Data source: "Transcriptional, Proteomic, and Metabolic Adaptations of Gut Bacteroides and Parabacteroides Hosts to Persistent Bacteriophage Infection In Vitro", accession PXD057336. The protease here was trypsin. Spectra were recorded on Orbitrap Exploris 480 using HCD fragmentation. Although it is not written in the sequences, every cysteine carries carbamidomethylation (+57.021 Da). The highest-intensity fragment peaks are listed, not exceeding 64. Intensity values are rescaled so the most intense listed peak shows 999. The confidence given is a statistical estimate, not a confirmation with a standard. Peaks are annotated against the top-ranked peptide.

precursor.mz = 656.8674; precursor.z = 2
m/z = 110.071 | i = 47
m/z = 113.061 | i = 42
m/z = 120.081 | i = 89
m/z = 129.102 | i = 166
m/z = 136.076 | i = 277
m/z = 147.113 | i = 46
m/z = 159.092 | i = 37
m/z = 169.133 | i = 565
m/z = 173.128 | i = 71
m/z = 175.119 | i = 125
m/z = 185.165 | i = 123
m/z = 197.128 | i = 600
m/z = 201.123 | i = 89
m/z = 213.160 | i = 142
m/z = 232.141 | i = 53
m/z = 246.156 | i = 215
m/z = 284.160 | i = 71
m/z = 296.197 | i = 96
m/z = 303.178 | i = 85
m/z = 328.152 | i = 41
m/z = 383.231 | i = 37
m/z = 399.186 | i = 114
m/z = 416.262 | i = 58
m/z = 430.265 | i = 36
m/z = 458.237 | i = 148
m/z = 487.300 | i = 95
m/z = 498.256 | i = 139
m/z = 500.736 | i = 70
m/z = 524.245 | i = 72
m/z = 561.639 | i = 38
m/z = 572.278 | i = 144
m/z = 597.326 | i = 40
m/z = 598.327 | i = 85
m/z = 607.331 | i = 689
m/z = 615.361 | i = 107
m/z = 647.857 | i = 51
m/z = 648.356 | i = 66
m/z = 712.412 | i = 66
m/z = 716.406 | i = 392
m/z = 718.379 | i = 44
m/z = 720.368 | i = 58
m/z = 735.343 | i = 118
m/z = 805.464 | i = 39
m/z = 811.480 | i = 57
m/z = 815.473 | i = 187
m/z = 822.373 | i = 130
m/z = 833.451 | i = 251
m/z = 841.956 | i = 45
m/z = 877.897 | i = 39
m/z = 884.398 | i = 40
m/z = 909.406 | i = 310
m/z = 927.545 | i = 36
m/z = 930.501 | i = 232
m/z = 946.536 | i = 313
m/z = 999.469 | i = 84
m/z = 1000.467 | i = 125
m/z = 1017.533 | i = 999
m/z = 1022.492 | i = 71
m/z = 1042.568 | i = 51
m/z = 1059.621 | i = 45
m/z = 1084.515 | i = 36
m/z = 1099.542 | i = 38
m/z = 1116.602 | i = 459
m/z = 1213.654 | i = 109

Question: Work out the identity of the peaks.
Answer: 169.133 = a2, 173.128 = int. VT-CO, 175.119 = y1, 197.128 = b2, 201.123 = int. VT, 232.141 = y2, 284.160 = int. PVS, 296.197 = b3, 303.178 = y3, 383.231 = b4, 399.186 = int. PVSD, 416.262 = y4, 487.300 = y5, 498.256 = b5, 597.326 = b6, 598.327 = y6-NH3, 607.331 = y12++, 615.361 = y6, 647.857 = prec-H2O++, 648.356 = prec-NH3++, 716.406 = y7, 815.473 = y8, 930.501 = y9, 1017.533 = y10, 1116.602 = y11, 1213.654 = y12

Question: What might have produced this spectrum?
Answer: VPVSDVTQALAGR
Chance of being right: 99%
Next best: -